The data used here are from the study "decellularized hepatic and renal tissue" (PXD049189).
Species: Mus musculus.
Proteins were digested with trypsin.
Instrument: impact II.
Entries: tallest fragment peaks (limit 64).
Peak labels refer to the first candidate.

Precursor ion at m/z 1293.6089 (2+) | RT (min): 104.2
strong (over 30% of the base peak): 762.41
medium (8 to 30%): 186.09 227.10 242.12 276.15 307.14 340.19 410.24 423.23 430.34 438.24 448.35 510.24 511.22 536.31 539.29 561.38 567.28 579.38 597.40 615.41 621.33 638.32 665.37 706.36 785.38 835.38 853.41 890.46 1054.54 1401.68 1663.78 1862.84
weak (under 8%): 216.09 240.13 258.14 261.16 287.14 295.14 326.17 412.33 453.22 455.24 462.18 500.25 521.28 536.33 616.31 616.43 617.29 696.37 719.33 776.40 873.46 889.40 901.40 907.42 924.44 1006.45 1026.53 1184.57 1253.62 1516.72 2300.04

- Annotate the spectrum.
  276.15 [y2 +EK], 423.23 [y3 +F], 536.31 [y4 +L], 762.41 [y6 +PE], 890.46 [y7 +Q], 1253.62 [y10 +AEY], 1862.84 [y15], 2300.04 [y20], 186.09 [b2 +AN], 287.14 [b3 +T], 853.41 [b9], 924.44 [b10 +A], 258.14 [y2-H2O], 510.24 [b6-H2O], 511.22 [b6-NH3], 706.36 [b8-H2O], 907.42 [b10-NH3], 438.24 [internal PSGPV]

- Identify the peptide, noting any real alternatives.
  ANTPSGPVEAFDFAEYQPELFEK [very high]

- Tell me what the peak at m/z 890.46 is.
  m/z: 890.46 | Ion: y7 | Description: the last 7 residues (QPELFEK), charge 1+

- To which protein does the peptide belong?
  Collagen alpha-3(VI) chain (Col6a3, E9PWQ3), residues 1888 to 1910.

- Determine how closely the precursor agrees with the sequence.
  Error +2.7 ppm vs. calculated m/z 1293.6054.

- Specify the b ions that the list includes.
  b2, b3, b9 and b10.